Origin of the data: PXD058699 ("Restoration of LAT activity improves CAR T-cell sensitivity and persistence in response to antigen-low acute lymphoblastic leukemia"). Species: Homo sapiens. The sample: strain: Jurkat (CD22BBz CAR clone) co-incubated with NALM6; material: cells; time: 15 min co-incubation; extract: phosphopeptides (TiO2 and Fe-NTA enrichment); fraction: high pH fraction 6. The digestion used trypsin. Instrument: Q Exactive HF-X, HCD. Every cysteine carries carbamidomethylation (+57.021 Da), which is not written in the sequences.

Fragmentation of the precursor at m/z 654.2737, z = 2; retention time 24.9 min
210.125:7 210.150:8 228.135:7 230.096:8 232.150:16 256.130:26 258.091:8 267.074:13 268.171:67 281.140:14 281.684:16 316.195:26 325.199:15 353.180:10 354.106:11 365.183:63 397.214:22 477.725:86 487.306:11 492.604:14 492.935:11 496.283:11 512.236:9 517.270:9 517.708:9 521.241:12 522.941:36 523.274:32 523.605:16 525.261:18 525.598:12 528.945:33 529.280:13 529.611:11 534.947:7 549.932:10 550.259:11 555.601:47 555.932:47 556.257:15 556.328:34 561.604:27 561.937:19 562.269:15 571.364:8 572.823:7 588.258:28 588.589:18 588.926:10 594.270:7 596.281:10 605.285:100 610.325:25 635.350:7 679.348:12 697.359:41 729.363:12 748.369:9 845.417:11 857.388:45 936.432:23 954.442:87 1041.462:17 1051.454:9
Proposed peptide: S(+79.97)VSPCSNVESR(+6.02)
Est. probability: 0.80
Competing matches: SVS(+79.97)PCSNVESR(+6.02) [0.20]
From protein: Serine/arginine repetitive matrix protein 2 (SRRM2, Q9UQ35) | Residues: 952-962 | Species: Homo sapiens | Neutral mass: 1306.533 Da
Identified fragments (top candidate):
268.17	y2
397.21	y3
496.28	y4
610.33	y5
697.36	y6
857.39	y7
954.44	y8
477.73	y8²⁺
521.24	y9²⁺
267.07	b2
354.11	b3
679.35	y6-H2O
936.43	y8-H2O
512.24	y9-H2O²⁺
256.13	b3-H3PO4
353.18	b4-H3PO4
605.29	precursor-H3PO4²⁺
230.10	int PC-CO
258.09	int PC